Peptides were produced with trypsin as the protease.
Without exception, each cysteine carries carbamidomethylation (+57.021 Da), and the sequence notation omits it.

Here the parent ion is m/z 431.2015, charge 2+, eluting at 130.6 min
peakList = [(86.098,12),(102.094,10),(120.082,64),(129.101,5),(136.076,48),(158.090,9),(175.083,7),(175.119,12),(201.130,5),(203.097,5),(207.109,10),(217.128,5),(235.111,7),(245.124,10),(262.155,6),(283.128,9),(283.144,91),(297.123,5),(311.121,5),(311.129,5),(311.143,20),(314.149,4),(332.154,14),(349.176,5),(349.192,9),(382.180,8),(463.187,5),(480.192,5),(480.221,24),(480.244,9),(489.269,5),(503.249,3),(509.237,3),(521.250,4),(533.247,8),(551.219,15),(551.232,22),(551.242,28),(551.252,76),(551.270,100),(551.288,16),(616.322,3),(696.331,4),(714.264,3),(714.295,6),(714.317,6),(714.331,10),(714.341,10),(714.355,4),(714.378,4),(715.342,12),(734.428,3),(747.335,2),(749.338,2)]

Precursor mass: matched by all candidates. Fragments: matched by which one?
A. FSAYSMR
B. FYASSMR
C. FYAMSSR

FYAMSSR, candidate C.

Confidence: firm
Fragment annotation:
* 175.12 = y1
* 262.16 = y2
* 349.18 = y3
* 480.22 = y4
* 551.25 = y5
* 714.32 = y6
* 311.14 = b2
* 382.18 = b3
* 158.09 = y1-NH3
* 245.12 = y2-NH3
* 332.15 = y3-NH3
* 463.19 = y4-NH3
* 533.25 = y5-H2O
* 696.33 = y6-H2O
* 283.14 = a2
* 207.11 = int. YA-CO
* 235.11 = int. YA
* 120.08 = imm(F)
* 136.08 = imm(Y)